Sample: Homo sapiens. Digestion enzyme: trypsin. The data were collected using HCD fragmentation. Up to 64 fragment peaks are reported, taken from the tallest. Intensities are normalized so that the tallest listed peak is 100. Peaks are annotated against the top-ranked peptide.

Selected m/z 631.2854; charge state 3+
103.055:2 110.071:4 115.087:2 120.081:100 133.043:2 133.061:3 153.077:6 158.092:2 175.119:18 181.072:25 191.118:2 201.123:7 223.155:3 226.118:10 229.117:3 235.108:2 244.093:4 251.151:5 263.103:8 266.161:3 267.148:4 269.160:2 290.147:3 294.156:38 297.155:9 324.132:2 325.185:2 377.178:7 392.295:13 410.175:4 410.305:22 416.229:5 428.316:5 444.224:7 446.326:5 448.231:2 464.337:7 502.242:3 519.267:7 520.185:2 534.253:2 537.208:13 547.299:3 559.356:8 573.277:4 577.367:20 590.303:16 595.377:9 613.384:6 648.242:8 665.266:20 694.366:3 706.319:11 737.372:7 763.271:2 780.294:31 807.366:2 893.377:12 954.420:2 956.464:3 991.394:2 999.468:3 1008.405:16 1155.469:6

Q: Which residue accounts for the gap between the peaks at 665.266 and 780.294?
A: The interval measures 115.028 and matches aspartate (D), residue mass 115.027.

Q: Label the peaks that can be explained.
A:
y1 +R	175.119
y2 +D	290.147
y3 +S	377.178
y4 +C[+57.0215]	537.208
y5 +Q	665.266
y6 +D	780.294
y7 +I	893.377
y8 +D	1008.405
y9 +F	1155.469
b1 +[+43.0058]-H	181.072
b2 +I	294.156
b4 +PG	448.231
b5 +A	519.267
b6 +A	590.303
b7 +F	737.372
b9 +FD	999.468
y1-NH3	158.092
y4-NH3	520.185
y5-NH3	648.242
y5-H2O(2+)	324.132
y6-NH3	763.271
a1	153.077
a2	266.161
internal DI-CO	201.123
internal PGA	226.118
internal DI	229.117
internal FD-CO	235.108
internal DQ	244.093
internal FD	263.103
internal PGAA	297.155
internal PGAAF	444.224
Imm-H	110.071
Imm-F	120.081
Imm-C(cam)	133.043

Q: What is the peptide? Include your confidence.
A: [+43.0058]-HIPGAAFFDIDQC[+57.0215]SDR
Confidence: secure
Not ruled out: none in contention

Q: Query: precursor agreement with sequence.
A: m/z calculated: 631.2846. Resulting error: +1.3 ppm.

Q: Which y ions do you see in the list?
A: y1, y2, y3, y4, y5, y6, y7, y8 and y9.

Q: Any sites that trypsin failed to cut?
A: The peptide contains none.

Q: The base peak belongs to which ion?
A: Assignment for m/z 120.081: Imm-F, i.e. the immonium ion of phenylalanine.